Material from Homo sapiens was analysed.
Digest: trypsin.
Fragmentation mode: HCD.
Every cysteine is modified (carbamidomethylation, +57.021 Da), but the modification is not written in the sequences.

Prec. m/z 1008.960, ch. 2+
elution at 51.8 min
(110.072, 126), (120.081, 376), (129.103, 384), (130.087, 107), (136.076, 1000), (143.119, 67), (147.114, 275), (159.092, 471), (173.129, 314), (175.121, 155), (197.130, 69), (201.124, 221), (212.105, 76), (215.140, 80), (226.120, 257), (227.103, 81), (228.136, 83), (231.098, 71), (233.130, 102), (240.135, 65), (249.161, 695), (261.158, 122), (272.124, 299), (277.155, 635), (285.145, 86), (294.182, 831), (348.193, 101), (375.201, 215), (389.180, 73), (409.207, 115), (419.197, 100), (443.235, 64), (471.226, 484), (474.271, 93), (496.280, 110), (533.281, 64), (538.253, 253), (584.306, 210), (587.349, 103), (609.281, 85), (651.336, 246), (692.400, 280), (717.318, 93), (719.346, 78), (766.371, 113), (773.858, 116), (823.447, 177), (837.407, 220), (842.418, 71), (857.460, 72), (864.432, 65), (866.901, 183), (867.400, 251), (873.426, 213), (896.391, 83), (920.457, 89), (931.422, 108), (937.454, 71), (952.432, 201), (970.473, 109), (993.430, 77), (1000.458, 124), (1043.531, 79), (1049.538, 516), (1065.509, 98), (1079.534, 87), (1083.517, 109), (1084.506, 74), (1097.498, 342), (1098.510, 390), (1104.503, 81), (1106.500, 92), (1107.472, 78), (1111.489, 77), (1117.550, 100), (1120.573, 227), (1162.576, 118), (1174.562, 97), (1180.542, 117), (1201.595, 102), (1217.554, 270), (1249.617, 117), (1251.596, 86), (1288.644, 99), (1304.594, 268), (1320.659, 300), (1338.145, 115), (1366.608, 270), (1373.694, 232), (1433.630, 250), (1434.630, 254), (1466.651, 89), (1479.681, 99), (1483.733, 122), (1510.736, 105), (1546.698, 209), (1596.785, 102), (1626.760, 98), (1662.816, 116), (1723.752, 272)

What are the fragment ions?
[(294.182, "y2"), (277.155, "y2-NH3"), (471.226, "b3"), (159.092, "immonium W"), (129.103, "y1-H2O"), (120.081, "immonium F"), (147.114, "y1"), (1723.752, "b14"), (1217.554, "y10"), (1366.608, "b11"), (1304.594, "y11"), (1434.630, "y12 isotope"), (538.253, "y4"), (867.400, "y14 2+ isotope"), (1433.630, "y12"), (651.336, "y5"), (837.407, "y7"), (584.306, "b4"), (1546.698, "y13"), (952.432, "y8"), (866.901, "y14 2+"), (110.072, "immonium H"), (1000.458, "precursor-NH3 2+"), (1180.542, "b9"), (773.858, "y13 2+"), (409.207, "y3"), (766.371, "y6"), (931.422, "y15 2+"), (130.087, "y1-NH3"), (1479.681, "b12"), (1065.509, "b8"), (717.318, "y12 2+"), (285.145, "b2"), (609.281, "y10 2+"), (937.454, "b7"), (443.235, "a3")]

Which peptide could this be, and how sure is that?
(ac)-IEWLESHQDADIEDFK (secure, 99%)

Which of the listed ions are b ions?
b2, b3, b4, b7, b8, b9, b11, b12 and b14.

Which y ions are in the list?
y1, y2, y3, y4, y5, y6, y7, y8, y10, y11, y12, y13, y14 and y15.

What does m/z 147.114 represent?
That's y1 at m/z 147.114, in other words the last residue (K), charge 1+.